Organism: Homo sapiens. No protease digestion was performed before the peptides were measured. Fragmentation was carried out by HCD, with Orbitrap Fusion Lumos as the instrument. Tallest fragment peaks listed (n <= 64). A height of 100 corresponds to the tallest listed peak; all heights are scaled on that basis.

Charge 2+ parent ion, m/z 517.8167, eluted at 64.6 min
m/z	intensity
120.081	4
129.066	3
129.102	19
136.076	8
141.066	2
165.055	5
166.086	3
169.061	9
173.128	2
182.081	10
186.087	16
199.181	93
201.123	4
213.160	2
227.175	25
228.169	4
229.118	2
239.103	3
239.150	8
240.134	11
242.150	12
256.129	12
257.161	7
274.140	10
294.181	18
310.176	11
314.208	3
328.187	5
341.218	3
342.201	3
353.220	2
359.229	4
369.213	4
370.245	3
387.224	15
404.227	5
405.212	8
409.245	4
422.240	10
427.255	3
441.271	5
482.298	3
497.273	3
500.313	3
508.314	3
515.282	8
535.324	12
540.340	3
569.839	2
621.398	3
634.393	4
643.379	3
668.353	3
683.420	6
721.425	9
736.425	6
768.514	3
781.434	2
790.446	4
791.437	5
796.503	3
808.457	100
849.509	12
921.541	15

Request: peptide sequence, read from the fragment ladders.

Precursor neutral mass is 1033.619 Da (m/z 517.8167, charge state 2+).

y-ion series, C-terminus onward, starting at 19.018 (water plus a proton):
y1 166.086: +147.068 = F
y2 294.181: +128.095 = K
y3 422.240: +128.059 = Q
y4 535.324: +113.084 = L/I
y5 634.393: +99.069 = V
y6 721.425: +87.032 = S
y7 808.457: +87.032 = S
y8 921.541: +113.084 = L/I
Spacing between the final y ion and MH+: 113.09 = L/I

Reading the b ions from the N-terminus, with a proton (1.007) as the start:
b2 227.175: +226.168 = maybe L/I + L/I
b3 314.208: +87.033 = S
b5 500.313: +186.105 = a gap that fits S + V (order open)

Peptide matched to the spectrum: IISSVIQKF, computed mass 1033.617 Da. Caveat: nothing in these steps tells L from I.

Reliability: very high
Peaks accounted for: 166.086 = y1 | 294.181 = y2 | 422.240 = y3 | 535.324 = y4 | 634.393 = y5 | 721.425 = y6 | 808.457 = y7 | 921.541 = y8 | 227.175 = b2 | 314.208 = b3 | 500.313 = b5 | 404.227 = y3-H2O | 405.212 = y3-NH3 | 790.446 = y7-H2O | 791.437 = y7-NH3 | 482.298 = b5-H2O | 199.181 = a2 | 173.128 = int. IS-CO | 201.123 = int. IS | 213.160 = int. VI | 242.150 = int. IQ | 256.129 = int. SSV-H2O | 257.161 = int. QK | 274.140 = int. SSV | 341.218 = int. VIQ | 370.245 = int. IQK | 387.224 = int. ISSV | 120.081 = F immonium